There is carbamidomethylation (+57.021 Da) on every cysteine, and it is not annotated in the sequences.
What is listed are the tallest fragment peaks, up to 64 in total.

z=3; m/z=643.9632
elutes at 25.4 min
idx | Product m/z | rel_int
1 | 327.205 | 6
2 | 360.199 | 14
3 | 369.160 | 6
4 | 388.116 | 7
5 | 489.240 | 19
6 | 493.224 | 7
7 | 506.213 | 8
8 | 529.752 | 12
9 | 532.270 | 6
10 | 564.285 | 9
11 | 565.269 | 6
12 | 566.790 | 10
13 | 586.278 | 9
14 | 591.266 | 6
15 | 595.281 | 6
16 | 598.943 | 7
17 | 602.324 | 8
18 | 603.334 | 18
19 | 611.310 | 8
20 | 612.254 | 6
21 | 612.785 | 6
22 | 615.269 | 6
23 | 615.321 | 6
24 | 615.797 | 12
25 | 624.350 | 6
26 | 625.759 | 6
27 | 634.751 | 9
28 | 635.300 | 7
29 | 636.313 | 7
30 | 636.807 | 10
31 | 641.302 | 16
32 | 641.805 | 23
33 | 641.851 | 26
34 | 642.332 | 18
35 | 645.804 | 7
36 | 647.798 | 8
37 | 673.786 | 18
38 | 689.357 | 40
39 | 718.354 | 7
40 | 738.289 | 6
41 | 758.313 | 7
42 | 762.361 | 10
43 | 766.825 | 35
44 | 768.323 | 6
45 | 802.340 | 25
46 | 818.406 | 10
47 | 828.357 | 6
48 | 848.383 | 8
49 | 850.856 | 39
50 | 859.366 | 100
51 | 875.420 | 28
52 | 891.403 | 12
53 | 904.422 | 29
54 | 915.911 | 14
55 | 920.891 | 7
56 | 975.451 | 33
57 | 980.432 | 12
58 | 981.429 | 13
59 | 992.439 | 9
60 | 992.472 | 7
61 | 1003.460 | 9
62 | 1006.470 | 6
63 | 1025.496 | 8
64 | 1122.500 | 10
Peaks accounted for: 980.43 -> y9+, 673.79 -> y12++, 766.83 -> y13++, 802.34 -> y14++, 859.37 -> y15++, 915.91 -> y16++, 327.21 -> b3+, 1122.50 -> b10+, 762.36 -> b14++, 758.31 -> y13-NH3++, 850.86 -> y15-NH3++, 981.43 -> y9+ 13C
ID: VINAWDNHGDSAKDEMK
Match probability: 99%
PTMs: none | Molecular formula: C81H124N24O29S | Mass error: -0.5 ppm | Matched intensity: 33% | Neutral mass: 1928.868 Da | Order not fixed by the main ion series: D6-H8, G9-D10, S11-D14, E15-K17

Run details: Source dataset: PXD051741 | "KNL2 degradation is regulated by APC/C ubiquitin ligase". This sample is of Arabidopsis thaliana origin. The sample: extract: IgG bead affinity purification, in-gel tryptic digest. enzyme=trypsin. The peptides were measured on maXis.